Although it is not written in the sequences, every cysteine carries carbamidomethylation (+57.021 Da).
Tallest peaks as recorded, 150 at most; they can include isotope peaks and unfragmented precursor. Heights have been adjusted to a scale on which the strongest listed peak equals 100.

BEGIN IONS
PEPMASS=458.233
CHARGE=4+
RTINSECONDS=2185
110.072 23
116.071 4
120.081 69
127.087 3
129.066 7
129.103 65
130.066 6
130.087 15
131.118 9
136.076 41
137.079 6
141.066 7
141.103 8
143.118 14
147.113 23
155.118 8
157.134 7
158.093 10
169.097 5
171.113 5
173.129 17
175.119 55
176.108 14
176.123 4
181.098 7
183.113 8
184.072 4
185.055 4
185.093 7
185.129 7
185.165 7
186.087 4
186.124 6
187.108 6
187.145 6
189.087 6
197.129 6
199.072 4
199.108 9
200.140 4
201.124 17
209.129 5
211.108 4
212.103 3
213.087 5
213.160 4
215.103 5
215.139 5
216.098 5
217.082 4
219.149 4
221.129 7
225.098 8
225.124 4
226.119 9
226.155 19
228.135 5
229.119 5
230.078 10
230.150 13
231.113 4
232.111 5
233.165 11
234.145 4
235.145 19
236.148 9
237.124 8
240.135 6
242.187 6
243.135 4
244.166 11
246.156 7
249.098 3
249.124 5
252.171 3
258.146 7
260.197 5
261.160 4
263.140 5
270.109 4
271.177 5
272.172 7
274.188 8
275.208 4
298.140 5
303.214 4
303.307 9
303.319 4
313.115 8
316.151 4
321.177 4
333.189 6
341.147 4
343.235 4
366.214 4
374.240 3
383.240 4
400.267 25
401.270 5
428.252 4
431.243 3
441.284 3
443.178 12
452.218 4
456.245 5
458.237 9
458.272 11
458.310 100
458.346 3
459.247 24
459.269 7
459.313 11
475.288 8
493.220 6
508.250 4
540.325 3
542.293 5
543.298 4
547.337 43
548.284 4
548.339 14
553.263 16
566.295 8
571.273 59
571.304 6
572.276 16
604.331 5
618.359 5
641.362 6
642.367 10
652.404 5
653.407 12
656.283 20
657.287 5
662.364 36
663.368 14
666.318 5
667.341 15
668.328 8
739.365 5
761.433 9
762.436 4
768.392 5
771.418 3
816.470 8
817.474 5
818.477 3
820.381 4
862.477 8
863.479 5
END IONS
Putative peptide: KPTEDPANDTVDFPKR - 0.99
Elemental formula: C79H124N22O28 | Calculated monoisotopic mass: 1828.8955 Da | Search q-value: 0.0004 | Precursor neutral mass: 1828.903 Da | Order not fixed by the main ion series: K1-P2, T3-E4, N8-D9
Annotated peaks:
  120.081 imm(F)
  158.093 y1-17
  175.119 y1
  176.123 y1 M+1
  209.129 b2-17
  226.155 b2
  298.140 int DTV-18
  303.214 y2
  316.151 int DTV
  383.240 y3-17
  400.267 y3
  401.270 y3 M+1
  428.252 a4
  443.178 int PTED
  456.245 b4
  547.337 y4
  548.339 y4 M+1
  553.263 b5-18
  571.273 b5
  572.276 b5 M+1
  662.364 y5
  663.368 y5 M+1
  668.328 b6
  739.365 b7
  761.433 y6
  762.436 y6 M+1
  862.477 y7
  863.479 y7 M+1

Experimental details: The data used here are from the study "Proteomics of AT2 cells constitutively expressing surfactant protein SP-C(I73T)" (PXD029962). Taxon: Mus musculus. Sample conditions: strain: C57BL/6J; material: isolated lung alveolar type 2 cells; genotype: wild type (WT/CreERT). The protease here was trypsin. The instrument was Q Exactive HF, and the fragmentation method was HCD.